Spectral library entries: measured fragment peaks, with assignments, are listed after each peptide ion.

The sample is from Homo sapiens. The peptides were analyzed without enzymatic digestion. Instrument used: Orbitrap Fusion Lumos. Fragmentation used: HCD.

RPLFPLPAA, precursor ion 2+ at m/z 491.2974
120.081[95] imm(F)
123.117[32]
129.102[16]
132.102[41]
133.065[53]
133.086[13]
136.076[24]
140.143[25]
141.102[89] int. PA-CO
143.094[17]
161.092[20] y2
166.086[32]
169.097[208] int. PA
173.128[12]
178.215[29]
178.224[12]
183.149[16] int. PL-CO
184.133[26]
187.108[14]
197.129[33]
202.107[53]
211.144[15] int. PL
216.123[29]
240.134[13] y3-H2O
243.134[67]
258.145[505] y3
277.118[18]
284.185[36]
284.683[36]
291.194[24]
293.898[12]
306.187[101] b5++
336.256[44]
349.234[13] b3-H2O
362.729[14] b6++
378.579[14]
384.736[81]
391.210[47]
391.744[63]
411.254[18] b7++
473.140[19]
473.178[12]
485.286[23]
486.317[24] a4
514.314[248] b4
545.318[33]
573.314[81]
611.365[24] b5
649.355[32]
678.444[22]
679.428[27]
685.327[17]
685.392[29]
692.387[49]
696.455[528] a6
699.404[27]
706.440[20] b6-H2O
707.434[16]
720.385[62]
724.450[1000] b6
803.418[30]
850.438[13]
864.544[13] a8
892.538[25] b8
Conf.: 0.99

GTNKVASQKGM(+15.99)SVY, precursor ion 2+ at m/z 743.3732
127.086[130]
129.102[522]
155.081[142]
159.076[125] b2
171.076[135]
226.119[397]
243.145[386] int. NK
249.146[116]
255.109[140] b3-H2O
273.119[129] b3
366.178[113]
373.154[146]
383.204[151] b4-H2O
384.187[125] b4-NH3
401.215[358] b4
472.288[157] a5
482.271[329] b5-H2O
497.285[145]
500.282[1000] b5
501.247[121]
519.259[145]
529.244[119]
554.302[223]
571.321[484] b6
594.302[111]
603.803[144]
606.840[170]
612.333[126]
629.832[137]
638.836[398]
641.336[339]
643.831[157] b13-H2O++
644.328[181] b13-NH3++
652.837[256] b13++
664.338[152] y12++
700.333[175] y6
702.366[142]
705.828[432]
707.325[107]
711.373[747] precursor-CH4SO++
726.353[109]
734.354[408]
734.867[163]
769.389[184] b8-NH3
786.410[124] b8
790.863[166]
804.916[104]
805.385[232]
827.363[129]
828.394[124] y7
851.414[135]
856.906[583]
863.398[188]
904.461[113]
914.510[142] b9
915.424[364] y8
922.462[346] y9-CH4SO
962.474[197]
962.964[103]
968.444[101] y9-H2O
986.460[850] y9
1019.980[260]
1021.531[304] y10-CH4SO
1085.531[567] y10
Conf.: 0.99

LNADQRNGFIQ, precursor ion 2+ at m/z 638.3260
120.081[113] imm(F)
129.102[67]
130.050[391] y1-NH3
136.075[33]
147.076[851] y1
158.092[32] int. NA-CO
183.113[116]
186.087[35] int. NA
200.140[60] a2
211.108[120] b2-NH3
228.134[387] b2
260.160[356] y2
261.123[36]
299.171[78] b3
319.140[39] int. NGF
333.163[43]
414.199[39] b4
420.194[50]
435.217[38] b8++
441.788[52]
475.260[76]
477.724[44]
486.239[115]
494.751[326]
500.239[38] b9-NH3++
507.228[31]
508.224[33]
508.747[50] b9++
542.782[42]
551.295[37]
575.306[32]
603.301[61]
688.388[59]
698.359[60] b6
716.384[89]
734.395[117] y6
777.894[35]
789.367[68]
812.398[45] b7
844.443[31]
845.426[99] y7-NH3
852.396[62] b8-NH3
862.453[395] y7
869.426[143] b8
874.450[51]
886.380[34]
902.450[91]
903.402[121]
960.456[42] y8-NH3
971.477[72]
977.481[299] y8
988.496[343] a9
998.482[35] b9-H2O
999.464[284] b9-NH3
1016.490[1000] b9
1031.495[74] y9-NH3
1048.517[601] y9
1084.553[103]
1101.579[561] a10
1112.547[129] b10-NH3
1129.574[587] b10
1145.533[51] y10-NH3
1162.559[180] y10
1173.527[163]
Conf.: 0.99

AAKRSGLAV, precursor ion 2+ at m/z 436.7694
110.071[150]
115.087[167] a2
116.070[44]
118.086[275] y1
120.081[45]
127.086[44]
129.102[627]
130.086[105]
136.075[54]
140.118[270]
143.081[98] b2
143.118[81]
147.113[60]
171.076[46]
172.108[48]
178.213[76]
178.222[60]
183.113[59]
189.123[322] y2
201.123[70]
209.092[134]
218.150[70]
226.119[119]
243.145[49]
252.171[70]
269.197[119]
283.140[65]
293.195[73]
307.192[64]
323.208[60]
328.714[467]
336.257[62]
337.259[97]
340.234[151]
342.711[242] b7++
355.720[92]
364.232[1000]
365.731[83] y7++
369.224[90] b8-H2O++
378.229[251] b8++
386.736[72]
387.235[104]
392.193[346]
401.251[94] y8++
414.268[54]
418.771[136]
427.239[122]
542.341[93]
571.330[99] b6
581.284[48]
585.385[46]
602.362[86] y6
613.378[315]
642.368[71]
656.420[288] a7
664.836[44]
684.415[605] b7
727.459[201] a8
730.456[242] y7
755.452[444] b8
773.462[68]
776.404[46]
801.493[68] y8
872.442[52]
Conf.: 0.99